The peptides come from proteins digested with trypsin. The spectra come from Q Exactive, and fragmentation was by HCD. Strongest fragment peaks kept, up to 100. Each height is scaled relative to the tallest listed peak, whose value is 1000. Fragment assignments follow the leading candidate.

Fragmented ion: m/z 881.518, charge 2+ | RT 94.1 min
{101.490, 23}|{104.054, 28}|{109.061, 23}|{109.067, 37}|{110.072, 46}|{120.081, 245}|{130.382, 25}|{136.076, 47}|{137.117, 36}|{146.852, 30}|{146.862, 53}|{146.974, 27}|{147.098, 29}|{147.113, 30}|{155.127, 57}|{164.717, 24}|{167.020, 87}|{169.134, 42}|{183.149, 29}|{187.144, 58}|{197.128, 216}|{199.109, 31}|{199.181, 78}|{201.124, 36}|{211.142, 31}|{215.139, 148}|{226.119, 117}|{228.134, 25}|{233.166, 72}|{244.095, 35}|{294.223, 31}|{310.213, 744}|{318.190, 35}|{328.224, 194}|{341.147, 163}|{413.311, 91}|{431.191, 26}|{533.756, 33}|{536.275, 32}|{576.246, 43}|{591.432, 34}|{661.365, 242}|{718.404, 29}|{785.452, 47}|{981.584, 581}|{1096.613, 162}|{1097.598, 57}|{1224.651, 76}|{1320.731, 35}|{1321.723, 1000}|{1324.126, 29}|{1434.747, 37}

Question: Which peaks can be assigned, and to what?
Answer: 294.223 -> y2 +LR[Label:13C(6)], 981.584 -> y9, 1096.613 -> y10 +D, 1321.723 -> y12 +PQ, 661.365 -> y12++, 215.139 -> b2 +IT, 328.224 -> b3 +I, 197.128 -> b2-H2O, 310.213 -> b3-H2O, 187.144 -> a2, 183.149 -> IP-CO internal, 201.124 -> SL internal, 211.142 -> IP internal, 226.119 -> PQ internal, 244.095 -> QD internal, 341.147 -> PQD internal, 120.081 -> Imm-F

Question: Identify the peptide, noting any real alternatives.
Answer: ITIIPQDPVLFSGSLR[Label:13C(6)]
Certainty: firm

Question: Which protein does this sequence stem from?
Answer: Multidrug resistance-associated protein 1 (ABCC1, P33527), residues 1370 to 1385.

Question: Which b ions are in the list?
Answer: b2 and b3.

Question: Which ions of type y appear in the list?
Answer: y2, y9, y10 and y12.

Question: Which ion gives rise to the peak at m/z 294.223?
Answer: At m/z 294.223 the ion is y2, which denotes the last 2 residues (LR), charge 1+.